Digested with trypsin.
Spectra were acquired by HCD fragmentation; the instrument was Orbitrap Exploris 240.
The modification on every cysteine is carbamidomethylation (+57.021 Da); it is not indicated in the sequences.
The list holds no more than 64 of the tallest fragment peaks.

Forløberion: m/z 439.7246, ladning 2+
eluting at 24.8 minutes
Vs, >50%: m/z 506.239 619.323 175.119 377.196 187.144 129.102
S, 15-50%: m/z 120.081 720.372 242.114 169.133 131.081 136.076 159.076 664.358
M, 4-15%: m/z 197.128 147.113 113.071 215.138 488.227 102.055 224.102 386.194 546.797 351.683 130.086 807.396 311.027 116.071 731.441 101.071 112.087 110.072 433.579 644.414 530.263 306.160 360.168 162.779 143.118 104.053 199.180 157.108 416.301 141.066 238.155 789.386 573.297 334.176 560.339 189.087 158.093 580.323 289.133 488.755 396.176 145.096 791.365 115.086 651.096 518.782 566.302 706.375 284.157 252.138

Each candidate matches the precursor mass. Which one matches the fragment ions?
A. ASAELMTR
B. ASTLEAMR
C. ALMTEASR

Answer: B, ASTLEAMR. Matched b and y ions per candidate: 4 for A, 8 for B and 2 for C.

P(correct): 99%
Assignments:
- 102.06: immonium E
- 104.05: immonium M
- 112.09: immonium R-17
- 131.08: a2
- 141.07: b2-18
- 157.11: y1-18
- 158.09: y1-17
- 159.08: b2
- 175.12: y1
- 187.14: internal TL-28
- 189.09: internal ST
- 197.13: internal TL-18
- 215.14: internal TL
- 242.11: b3-18
- 289.13: y2-17
- 306.16: y2
- 351.68: y6-18(2+)
- 360.17: y3-17
- 377.20: y3
- 488.23: y4-18
- 506.24: y4
- 619.32: y5
- 720.37: y6
- 789.39: y7-18
- 807.40: y7